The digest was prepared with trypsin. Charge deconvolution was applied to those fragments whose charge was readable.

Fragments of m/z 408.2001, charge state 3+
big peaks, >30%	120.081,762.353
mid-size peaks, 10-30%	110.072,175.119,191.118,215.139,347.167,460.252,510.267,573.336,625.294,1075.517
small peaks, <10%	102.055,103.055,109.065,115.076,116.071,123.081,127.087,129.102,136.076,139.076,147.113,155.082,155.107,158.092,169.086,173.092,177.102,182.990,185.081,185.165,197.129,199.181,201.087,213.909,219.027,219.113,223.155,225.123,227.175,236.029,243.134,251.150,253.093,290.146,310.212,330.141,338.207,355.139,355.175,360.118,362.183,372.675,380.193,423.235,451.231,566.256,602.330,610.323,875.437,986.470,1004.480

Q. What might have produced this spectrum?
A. FAELHDTSFR
ID confidence: 99%

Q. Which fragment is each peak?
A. y1 175.119, y4 510.267, y5 625.294, y6 762.353, y7 875.437, y8 1004.480, y9 1075.517, b2 219.113, y1-17 158.092, y6-18^2 372.675, y8-18 986.470, b3-18 330.141, a2 191.118, int AE-28 173.092, int AE 201.087, int EL-28 215.139, int LH-28 223.155, int EL-18 225.123, int EL 243.134, int LH 251.150, int HD 253.093, int ELH-18 362.183, int ELH 380.193, int AELH 451.231, imm(E) 102.055, imm(H) 110.072, imm(F) 120.081